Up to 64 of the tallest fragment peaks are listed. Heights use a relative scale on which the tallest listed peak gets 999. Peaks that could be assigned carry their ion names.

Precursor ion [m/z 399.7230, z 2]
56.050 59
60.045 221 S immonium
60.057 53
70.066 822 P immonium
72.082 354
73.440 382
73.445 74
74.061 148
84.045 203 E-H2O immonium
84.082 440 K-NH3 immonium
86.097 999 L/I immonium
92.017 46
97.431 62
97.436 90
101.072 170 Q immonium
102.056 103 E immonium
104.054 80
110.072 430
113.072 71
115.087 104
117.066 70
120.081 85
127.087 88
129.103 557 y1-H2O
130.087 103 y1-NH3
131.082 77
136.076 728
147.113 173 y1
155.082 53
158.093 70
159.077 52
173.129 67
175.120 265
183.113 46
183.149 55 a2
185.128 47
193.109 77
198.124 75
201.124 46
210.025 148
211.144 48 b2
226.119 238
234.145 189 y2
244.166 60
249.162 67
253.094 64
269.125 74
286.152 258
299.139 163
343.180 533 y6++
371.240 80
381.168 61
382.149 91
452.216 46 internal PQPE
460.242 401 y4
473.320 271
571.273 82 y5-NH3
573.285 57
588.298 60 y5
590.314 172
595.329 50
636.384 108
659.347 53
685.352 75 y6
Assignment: LPQPESK
Confidence in the match: 98%
Mods: none
Mass error: +3.9 ppm
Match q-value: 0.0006
Protein match: Cell surface glycoprotein MUC18 (Mcam, Q8R2Y2)
Protein's organism: Mus musculus
Neutral mass: 797.431 Da

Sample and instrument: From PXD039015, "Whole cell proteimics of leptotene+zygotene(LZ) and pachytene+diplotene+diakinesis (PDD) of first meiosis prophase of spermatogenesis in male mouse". The sample under study is from Mus musculus. Digested with trypsin. Note that the data were acquired on Q Exactive Plus with HCD fragmentation.